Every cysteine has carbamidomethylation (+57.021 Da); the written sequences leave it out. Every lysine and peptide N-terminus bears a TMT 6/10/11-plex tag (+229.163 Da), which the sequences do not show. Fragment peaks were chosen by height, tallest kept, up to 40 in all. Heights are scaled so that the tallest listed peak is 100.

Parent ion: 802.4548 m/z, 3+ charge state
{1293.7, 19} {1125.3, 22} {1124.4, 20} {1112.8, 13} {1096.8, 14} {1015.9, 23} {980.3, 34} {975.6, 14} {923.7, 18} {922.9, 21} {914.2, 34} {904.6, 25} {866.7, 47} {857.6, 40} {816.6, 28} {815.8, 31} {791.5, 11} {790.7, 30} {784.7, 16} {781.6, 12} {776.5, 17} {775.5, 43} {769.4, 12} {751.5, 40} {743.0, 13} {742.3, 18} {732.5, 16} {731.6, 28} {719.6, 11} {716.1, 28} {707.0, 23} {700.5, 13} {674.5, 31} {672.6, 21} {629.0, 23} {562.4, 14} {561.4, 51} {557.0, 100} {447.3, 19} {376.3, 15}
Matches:
1) KLPAEN(deam)GSSSAETLNAK [good, 95%]
Modified residues: deamidation on N6
Explained intensity: 74%
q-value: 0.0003
Measured neutral mass: 2404.343 Da
Order not fixed by the main ion series: K1-L2, P3-A4, E5-N6, G7-S8
Peak annotations: b_6++ = 557.0, y_3+ = 561.4, b_13++ = 866.7, y_5+ = 775.5, b_13-H2O++ = 857.6, b_11++ = 751.5, b_15++ = 980.3, b_14-H2O++ = 914.2, y_4+ = 674.5, b_12++ = 815.8, b_10++ = 716.1, y_6+ = 904.6, b_8++ = 629.0, b_16++ = 1015.9, b_10-H2O++ = 707.0, b_14++ = 922.9, a_2+ or b_9++ = 672.6, y_11+ = 1293.7, y_2+ = 447.3, y_5+ M+1 = 776.5, y_1+ = 376.3, y_3+ M+1 = 562.4, y_7+ = 975.6, b_6+ = 1112.8, b_2+ = 700.5, y_13++ = 769.4

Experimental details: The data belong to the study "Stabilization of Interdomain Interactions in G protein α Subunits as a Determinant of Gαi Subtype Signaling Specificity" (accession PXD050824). The sample derives from Homo sapiens. Protease: trypsin. Mass spectrometer Orbitrap Fusion, fragmentation CID. Fragments were measured at unit resolution, so match them within 0.5 m/z.